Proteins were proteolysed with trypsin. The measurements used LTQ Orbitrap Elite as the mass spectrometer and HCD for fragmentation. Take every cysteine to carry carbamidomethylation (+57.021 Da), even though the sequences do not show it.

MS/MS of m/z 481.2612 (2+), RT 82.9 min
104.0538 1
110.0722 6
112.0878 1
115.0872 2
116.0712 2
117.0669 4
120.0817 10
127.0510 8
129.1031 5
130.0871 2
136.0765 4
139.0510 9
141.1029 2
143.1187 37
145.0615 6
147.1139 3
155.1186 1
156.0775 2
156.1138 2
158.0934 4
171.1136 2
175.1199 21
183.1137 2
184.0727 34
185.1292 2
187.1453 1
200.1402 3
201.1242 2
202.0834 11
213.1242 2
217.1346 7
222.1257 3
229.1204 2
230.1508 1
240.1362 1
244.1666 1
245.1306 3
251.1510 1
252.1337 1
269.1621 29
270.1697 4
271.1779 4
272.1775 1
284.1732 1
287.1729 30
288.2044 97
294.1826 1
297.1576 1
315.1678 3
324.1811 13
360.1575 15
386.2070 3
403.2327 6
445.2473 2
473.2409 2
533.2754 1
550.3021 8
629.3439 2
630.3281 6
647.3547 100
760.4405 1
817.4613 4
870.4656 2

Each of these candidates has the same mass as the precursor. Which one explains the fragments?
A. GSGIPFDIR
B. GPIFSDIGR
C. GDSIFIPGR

(A)
b and y ion matches: 11 for A, 1 for B and 1 for C.

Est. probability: 99%
Assignments:
  175.12 y1
  288.20 y2
  403.23 y3
  550.30 y4
  647.35 y5
  324.18 y5++
  760.44 y6
  817.46 y7
  145.06 b2
  202.08 b3
  315.17 b4
  158.09 y1-NH3
  271.18 y2-NH3
  386.21 y3-NH3
  533.28 y4-NH3
  629.34 y5-H2O
  630.33 y5-NH3
  127.05 b2-H2O
  184.07 b3-H2O
  297.16 b4-H2O
  117.07 a2
  287.17 a4
  143.12 int. GI-CO
  171.11 int. GI
  201.12 int. DI-CO
  217.13 int. PF-CO
  229.12 int. DI
  245.13 int. PF
  360.16 int. PFD
  473.24 int. IPFD
  112.09 imm(R-NH3)
  120.08 imm(F)